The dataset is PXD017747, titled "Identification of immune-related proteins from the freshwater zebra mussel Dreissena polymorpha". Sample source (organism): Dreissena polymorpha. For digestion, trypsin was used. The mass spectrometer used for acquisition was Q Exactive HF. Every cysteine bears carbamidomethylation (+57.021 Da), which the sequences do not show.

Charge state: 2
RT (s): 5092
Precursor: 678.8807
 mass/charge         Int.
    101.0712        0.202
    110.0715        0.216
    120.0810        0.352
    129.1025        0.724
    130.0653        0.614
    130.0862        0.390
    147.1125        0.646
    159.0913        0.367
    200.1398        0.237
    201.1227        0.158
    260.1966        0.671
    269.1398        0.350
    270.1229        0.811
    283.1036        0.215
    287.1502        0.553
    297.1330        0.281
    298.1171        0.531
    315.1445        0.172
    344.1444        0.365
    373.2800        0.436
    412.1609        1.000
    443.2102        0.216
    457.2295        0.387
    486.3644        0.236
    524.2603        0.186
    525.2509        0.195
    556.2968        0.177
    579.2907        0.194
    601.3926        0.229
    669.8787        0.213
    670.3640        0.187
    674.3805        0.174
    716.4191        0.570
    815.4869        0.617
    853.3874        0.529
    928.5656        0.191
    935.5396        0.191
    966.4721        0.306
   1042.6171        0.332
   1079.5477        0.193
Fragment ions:
147.1125  y1
260.1966  y2
373.2800  y3
486.3644  y4
601.3926  y5
716.4191  y6
815.4869  y7
928.5656  y8
1042.6171  y9
315.1445  b2
129.1025  y1-18
130.0862  y1-17
297.1330  b2-18
298.1171  b2-17
412.1609  b3-17
524.2603  b4-18
853.3874  b7-18
966.4721  b8-18
1079.5477  b9-18
101.0712  a1
287.1502  a2
669.8787  precursor-18(2+)
670.3640  precursor-17(2+)
344.1444  int(DDI)
443.2102  int(LVDD)
457.2295  int(DDIL)
159.0913  W immonium
Putative peptide: QWNLVDDILLK
Chance of being right: 99%
PTMs: none
Calculated mass: 1355.7449 Da
Error: +1.4 ppm
Matched intensity: 73%
Bonds covered: 9 of 10
Source protein: 1,4-alpha-glucan branching enzyme (DPMN_007701, A0A9D4MWN9)
Neutral mass: 1355.747 Da
Order taken from the database: Q1-W2